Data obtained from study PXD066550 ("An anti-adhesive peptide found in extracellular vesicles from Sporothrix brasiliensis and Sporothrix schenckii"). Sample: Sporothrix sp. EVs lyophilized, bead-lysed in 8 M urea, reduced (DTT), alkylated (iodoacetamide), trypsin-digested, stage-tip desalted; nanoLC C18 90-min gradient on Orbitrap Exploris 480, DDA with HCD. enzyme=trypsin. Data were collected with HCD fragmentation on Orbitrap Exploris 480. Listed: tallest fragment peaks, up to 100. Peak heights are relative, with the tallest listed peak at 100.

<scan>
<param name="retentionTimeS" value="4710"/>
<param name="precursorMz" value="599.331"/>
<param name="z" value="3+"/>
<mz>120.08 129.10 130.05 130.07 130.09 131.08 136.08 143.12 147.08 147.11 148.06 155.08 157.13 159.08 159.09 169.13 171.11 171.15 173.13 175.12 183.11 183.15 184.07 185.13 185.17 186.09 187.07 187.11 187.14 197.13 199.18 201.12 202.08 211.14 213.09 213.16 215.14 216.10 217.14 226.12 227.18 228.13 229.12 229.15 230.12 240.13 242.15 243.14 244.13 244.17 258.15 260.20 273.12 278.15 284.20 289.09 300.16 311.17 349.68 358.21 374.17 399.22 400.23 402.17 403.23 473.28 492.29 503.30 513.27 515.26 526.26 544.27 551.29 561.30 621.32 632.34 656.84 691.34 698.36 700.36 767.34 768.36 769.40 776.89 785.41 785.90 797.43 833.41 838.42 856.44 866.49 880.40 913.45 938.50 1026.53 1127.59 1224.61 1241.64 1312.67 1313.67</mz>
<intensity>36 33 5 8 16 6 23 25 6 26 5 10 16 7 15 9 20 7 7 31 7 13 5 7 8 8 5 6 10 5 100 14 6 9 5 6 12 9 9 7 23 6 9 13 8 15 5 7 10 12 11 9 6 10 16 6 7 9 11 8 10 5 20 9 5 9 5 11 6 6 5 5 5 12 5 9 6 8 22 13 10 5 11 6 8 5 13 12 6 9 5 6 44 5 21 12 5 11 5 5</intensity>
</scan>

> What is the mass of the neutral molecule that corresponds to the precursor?
By the relation M = (m/z − 1.00728) × 3, M is 1794.971 Da.

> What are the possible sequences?
LIGLSANTLGSHEGWIK
How sure: confident, 99%
Other possibilities: nothing close

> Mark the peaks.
{"a2": 199.18, "y8": 913.45, "y1-H2O": 129.10, "y1": 147.11, "b2": 227.18, "y9": 1026.53, "y1-NH3": 130.09, "b3": 284.20, "W immonium": 159.09, "GLS-H2O internal": 240.13, "y13^2": 700.36, "y10": 1127.59, "y4": 503.30, "y11": 1241.64, "GLS internal": 258.15, "y6": 769.40, "SANT internal": 374.17, "y7": 856.44, "y2": 260.20, "y5": 632.34, "y13-H2O^2": 691.34, "y15^2": 785.41, "y7-H2O": 838.42, "SAN internal": 273.12, "y15-NH3^2": 776.89, "y12^2": 656.84, "y11-NH3": 1224.61, "b9-NH3": 866.49, "y11^2": 621.32, "y12 M+1": 1313.67, "y12": 1312.67}